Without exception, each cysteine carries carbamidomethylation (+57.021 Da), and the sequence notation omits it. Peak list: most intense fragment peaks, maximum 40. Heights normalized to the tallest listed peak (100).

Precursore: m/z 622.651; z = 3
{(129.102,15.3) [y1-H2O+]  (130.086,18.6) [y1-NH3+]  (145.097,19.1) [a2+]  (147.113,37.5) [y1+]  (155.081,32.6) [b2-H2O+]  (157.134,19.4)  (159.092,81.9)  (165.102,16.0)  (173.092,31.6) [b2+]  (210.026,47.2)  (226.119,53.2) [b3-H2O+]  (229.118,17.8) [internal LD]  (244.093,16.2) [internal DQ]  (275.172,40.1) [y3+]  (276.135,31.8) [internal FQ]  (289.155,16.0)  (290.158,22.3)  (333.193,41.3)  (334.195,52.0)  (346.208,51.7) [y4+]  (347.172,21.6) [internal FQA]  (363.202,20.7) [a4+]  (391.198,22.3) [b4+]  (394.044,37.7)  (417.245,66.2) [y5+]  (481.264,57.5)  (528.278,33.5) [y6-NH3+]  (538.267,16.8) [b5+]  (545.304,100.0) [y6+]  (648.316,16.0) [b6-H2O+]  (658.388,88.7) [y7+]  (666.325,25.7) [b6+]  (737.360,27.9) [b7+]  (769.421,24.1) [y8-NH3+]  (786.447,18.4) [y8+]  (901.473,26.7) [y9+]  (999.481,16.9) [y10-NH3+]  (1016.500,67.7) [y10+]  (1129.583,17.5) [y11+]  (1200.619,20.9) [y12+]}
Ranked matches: {"ATAFFQALDDQLQAAGAK": 0.99}
Molecular formula: C83H128N22O27; Calculated mass: 1864.9319 Da; Intensity explained: 72%; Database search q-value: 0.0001; Protein: Slr0645 protein (slr0645, Q55727); Protein positions: 162-179; Taxon: Synechocystis sp.; Precursor neutral mass: 1864.931 Da; Order not shown by the fragments: A1-T2, A3-F4, G16-A17

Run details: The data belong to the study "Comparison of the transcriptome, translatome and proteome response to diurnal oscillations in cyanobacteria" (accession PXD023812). Material from Synechocystis sp. PCC 6803 substr. GT-I was analysed. Recorded for this sample: strain: PCC 6803 substrain GT-I; material: cells; medium: BG-11; setting: turbidostat photobioreactor, artificial day-night light regime, 7% CO2. Peptides were produced with trypsin as the protease. Precursors were fragmented using HCD; instrument: Q Exactive HF.